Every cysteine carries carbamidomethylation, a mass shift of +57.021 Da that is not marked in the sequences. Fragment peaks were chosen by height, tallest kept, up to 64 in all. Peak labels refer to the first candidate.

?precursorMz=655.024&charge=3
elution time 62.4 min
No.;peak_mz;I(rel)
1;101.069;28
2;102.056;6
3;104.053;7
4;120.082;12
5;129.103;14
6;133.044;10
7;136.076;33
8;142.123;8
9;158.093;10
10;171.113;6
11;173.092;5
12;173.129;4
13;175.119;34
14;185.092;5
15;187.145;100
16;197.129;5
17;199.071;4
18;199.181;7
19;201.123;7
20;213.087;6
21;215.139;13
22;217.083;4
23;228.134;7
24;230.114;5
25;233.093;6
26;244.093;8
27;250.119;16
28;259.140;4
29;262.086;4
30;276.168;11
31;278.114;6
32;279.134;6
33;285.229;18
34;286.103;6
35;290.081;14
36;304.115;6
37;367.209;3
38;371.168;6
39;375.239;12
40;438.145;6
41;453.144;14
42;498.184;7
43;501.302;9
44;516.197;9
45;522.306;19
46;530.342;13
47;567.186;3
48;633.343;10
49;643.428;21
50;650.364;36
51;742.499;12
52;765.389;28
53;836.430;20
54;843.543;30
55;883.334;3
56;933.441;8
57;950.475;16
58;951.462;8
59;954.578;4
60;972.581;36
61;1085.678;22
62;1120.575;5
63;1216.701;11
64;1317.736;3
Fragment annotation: {"y1": 175.119, "y4": 530.342, "y5": 643.428, "y6": 742.499, "y7": 843.543, "y8": 972.581, "y9": 1085.678, "y10": 1216.701, "y11": 1317.736, "b2": 215.139, "y1-NH3": 158.093, "y8-H2O": 954.578, "y11-H2O²⁺": 650.364, "b2-H2O": 197.129, "a2": 187.145, "internal TV-CO": 173.129, "internal DT-H2O": 199.071, "internal TV": 201.123, "internal DT": 217.083, "internal LN": 228.134, "internal QT": 230.114, "internal TSD-H2O": 286.103, "internal TSD": 304.115, "imm(E)": 102.056, "imm(M)": 104.053}
Sequences that fit: {"TIQTSDTMLETVLNLKR": "firm, 99%"}
Modifications: none
Formula: C83H147N23O29S
Intensity explained: 49%
Bonds covered: 10 of 16
Measured neutral mass: 1962.050 Da
Stretches of unproven order: T1-I2, Q3-D6, N14-K16
Probably mixed in: NYCEYLGLNADQFVTR [z=3] - y2 276.168, b2 278.114, y3 375.239, b3 438.145, y4 522.306, b4 567.186, y6 765.389, y7 836.430, y8 950.475, y10 1120.575

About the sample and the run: Proteolytic enzyme: trypsin. What were the spectra measured on? Q Exactive.